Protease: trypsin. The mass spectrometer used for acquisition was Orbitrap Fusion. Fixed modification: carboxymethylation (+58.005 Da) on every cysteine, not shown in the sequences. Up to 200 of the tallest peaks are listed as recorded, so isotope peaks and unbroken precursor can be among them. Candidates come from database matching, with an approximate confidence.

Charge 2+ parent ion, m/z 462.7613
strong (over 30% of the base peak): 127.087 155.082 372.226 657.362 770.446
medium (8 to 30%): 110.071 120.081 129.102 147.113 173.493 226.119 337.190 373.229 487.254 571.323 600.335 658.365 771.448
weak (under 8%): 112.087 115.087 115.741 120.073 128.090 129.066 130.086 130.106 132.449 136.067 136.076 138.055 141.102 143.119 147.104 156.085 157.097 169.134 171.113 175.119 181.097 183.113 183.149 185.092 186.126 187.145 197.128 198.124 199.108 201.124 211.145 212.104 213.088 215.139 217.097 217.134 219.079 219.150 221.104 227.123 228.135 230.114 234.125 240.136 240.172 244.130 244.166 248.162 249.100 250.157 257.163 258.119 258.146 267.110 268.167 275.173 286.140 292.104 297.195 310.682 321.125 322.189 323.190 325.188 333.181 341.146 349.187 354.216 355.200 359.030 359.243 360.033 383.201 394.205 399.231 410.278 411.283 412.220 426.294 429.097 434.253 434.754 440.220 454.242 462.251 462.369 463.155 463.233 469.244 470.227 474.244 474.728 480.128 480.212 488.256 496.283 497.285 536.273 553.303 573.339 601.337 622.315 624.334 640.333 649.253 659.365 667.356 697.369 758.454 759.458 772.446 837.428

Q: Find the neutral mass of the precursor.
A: 923.508 Da, obtained as 2 × (m/z − 1.00728).

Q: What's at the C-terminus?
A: K (lysine).

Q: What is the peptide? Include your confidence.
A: GPLGIDPQK (99%)

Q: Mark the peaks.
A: 127.09 is a2; 128.09 is a2 iso1; 129.10 is y1-H2O; 130.09 is y1-NH3; 130.11 is y1-H2O iso1; 143.12 is int(LG-CO); 147.11 is y1; 155.08 is b2; 156.09 is b2 iso1; 171.11 is int(LG); 183.15 is int(PL-CO); 185.09 is int(DP-CO); 198.12 is int(PQ-CO); 211.15 is int(PL); 213.09 is int(DP); 226.12 is int(PQ); 227.12 is int(PQ) iso1; 240.17 is a3; 244.13 is y4++; 250.16 is b3-H2O; 257.16 is y2-H2O; 258.15 is y2-NH3; 268.17 is b3; 275.17 is y2; 286.14 is int(GID); 297.20 is a4; 325.19 is b4; 341.15 is int(DPQ); 354.22 is y3-H2O; 355.20 is y3-NH3; 372.23 is y3; 373.23 is y3 iso1; 434.25 is y8++; 434.75 is y8++ iso1; 469.24 is y4-H2O; 470.23 is y4-NH3; 487.25 is y4; 488.26 is y4 iso1; 496.28 is int(PLGID); 497.29 is int(PLGID) iso1; 553.30 is b6; 600.34 is y5; 601.34 is y5 iso1; 640.33 is y6-NH3; 657.36 is y6; 658.37 is y6 iso1; 659.37 is y6 iso2; 770.45 is y7; 771.45 is y7 iso1; 772.45 is y7 iso2